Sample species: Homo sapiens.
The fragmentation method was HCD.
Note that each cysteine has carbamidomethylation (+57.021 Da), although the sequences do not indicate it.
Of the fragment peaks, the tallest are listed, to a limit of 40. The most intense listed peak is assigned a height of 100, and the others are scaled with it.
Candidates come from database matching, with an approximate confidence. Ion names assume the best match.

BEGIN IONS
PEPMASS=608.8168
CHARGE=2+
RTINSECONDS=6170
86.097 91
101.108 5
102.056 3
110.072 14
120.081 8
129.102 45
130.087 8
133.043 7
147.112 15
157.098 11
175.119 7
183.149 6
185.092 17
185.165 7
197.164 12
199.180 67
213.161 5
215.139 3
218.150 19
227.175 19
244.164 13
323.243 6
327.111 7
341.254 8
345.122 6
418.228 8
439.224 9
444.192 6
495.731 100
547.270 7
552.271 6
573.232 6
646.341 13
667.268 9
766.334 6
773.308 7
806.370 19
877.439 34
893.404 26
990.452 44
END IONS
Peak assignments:
m/z 147.112: y1 +K
m/z 218.150: y2 +A
m/z 418.228: y4 +AE
m/z 547.270: y5 +E
m/z 646.341: y6 +V
m/z 806.370: y7 +C
m/z 893.404: y8 +S
m/z 990.452: y9 +P
m/z 495.731: y9^2
m/z 552.271: y10^2 +L
m/z 227.175: b2 +IL
m/z 129.102: y1-H2O
m/z 130.087: y1-NH3
m/z 199.180: a2
m/z 157.098: int. PS-CO
m/z 185.092: int. PS
m/z 327.111: int. PSC-H2O
m/z 345.122: int. PSC
m/z 444.192: int. PSCV
m/z 573.232: int. PSCVE
m/z 86.097: L/I immonium
m/z 101.108: K immonium
m/z 102.056: E immonium
m/z 133.043: C(cam) immonium
Proposed peptide: ILPSCVEAEAK (99%)
Modified residues: only the fixed ones; Formula: C52H89N13O18S; Theoretical neutral mass: 1215.6169 Da; Precursor mass error: +1.7 ppm; Explained intensity: 78%; Bonds covered: 9 of 10; Source protein: MORC family CW-type zinc finger protein 3 (MORC3, Q14149); Residues: 667-677; Observed mass: 1215.619 Da